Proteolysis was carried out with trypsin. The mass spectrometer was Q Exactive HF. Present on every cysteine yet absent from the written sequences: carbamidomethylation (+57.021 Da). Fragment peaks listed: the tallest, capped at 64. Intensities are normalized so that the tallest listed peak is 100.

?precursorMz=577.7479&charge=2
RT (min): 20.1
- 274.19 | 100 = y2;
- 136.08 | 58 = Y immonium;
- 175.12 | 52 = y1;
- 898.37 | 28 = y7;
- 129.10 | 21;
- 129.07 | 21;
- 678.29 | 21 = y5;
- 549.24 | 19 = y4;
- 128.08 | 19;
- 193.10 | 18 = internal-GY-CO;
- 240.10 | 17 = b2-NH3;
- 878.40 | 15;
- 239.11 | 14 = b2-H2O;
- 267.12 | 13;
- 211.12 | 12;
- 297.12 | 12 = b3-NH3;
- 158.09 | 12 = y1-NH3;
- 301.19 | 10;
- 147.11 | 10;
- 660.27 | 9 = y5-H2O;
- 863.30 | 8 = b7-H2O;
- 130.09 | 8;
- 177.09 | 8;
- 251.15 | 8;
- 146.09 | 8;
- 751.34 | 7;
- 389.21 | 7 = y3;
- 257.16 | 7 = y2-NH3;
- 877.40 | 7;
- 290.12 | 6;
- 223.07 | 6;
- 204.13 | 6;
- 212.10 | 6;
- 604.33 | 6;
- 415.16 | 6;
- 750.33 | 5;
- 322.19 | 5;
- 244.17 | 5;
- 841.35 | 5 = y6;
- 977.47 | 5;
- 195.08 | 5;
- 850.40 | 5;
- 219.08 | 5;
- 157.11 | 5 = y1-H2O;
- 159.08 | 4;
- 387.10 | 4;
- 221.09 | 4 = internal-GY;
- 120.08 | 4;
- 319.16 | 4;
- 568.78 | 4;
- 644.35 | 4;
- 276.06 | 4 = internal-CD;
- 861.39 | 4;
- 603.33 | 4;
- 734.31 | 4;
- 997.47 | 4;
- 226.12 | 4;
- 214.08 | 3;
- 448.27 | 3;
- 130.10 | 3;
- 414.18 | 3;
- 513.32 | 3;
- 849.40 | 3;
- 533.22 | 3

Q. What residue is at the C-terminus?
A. That is arginine (R).

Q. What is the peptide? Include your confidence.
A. QQGYECDVR
Reliability: 99%

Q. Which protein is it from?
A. Protoporphyrinogen IX dehydrogenase [quinone] (hemG, B4EWE6, Proteus mirabilis), residues 27 to 35.

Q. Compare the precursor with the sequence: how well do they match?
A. The calculated value is m/z 577.7484, and the resulting error is -0.8 ppm.

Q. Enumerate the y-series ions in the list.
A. y1, y2, y3, y4, y5, y6 and y7.